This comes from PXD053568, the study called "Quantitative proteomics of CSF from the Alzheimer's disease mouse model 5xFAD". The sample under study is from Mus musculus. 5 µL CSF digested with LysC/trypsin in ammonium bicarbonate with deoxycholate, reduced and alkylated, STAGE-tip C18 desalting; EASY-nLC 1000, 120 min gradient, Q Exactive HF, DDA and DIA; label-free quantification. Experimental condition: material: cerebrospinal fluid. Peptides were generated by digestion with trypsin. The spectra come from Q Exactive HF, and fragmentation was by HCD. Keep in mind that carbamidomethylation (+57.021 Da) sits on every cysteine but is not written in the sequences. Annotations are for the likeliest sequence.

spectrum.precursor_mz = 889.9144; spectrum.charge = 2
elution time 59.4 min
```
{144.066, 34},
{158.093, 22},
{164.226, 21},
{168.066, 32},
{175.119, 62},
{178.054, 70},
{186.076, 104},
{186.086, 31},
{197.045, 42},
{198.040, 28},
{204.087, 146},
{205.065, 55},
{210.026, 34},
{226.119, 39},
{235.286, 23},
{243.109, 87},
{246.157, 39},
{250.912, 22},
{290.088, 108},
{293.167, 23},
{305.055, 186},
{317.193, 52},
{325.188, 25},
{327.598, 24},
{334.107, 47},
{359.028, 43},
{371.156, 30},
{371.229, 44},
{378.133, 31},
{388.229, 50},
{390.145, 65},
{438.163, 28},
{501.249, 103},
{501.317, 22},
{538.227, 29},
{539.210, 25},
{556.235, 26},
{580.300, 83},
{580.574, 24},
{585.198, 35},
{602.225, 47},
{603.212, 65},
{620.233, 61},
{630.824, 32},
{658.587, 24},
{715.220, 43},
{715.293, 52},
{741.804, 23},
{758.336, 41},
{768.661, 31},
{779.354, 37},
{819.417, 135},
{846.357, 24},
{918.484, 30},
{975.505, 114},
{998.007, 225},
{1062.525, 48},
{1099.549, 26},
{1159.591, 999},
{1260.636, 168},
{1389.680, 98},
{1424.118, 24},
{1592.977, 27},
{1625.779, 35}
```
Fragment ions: 175.119: y1 | 246.157: y2 | 317.193: y3 | 388.229: y4 | 501.317: y5 | 819.417: y8 | 918.484: y9 | 975.505: y10 | 1159.591: y12 | 580.300: y12++ | 1260.636: y13 | 630.824: y13++ | 1389.680: y14 | 186.086: b2 | 243.109: b3 | 390.145: b4 | 620.233: b6 | 556.235: b6-CH4SO | 602.225: b6-H2O | 603.212: b6-NH3 | 158.093: a2 | 205.065: internal GM[+15.9949] | 334.107: internal GM[+15.9949]E | 378.133: internal M[+15.9949]ET
Candidates, best first:
#1 NAGM[+15.9949]ETPSGVCSALAAAR [near certain, 99%]
Modifications: oxidation on M4 | Monoisotopic mass: 1777.8087 Da | Mass error: +3.1 ppm | Explained intensity: 55% | Backbone bonds with an ion: 13 of 17 | Protein match: Monocyte differentiation antigen CD14 (Cd14, P10810) | Measured neutral mass: 1777.814 Da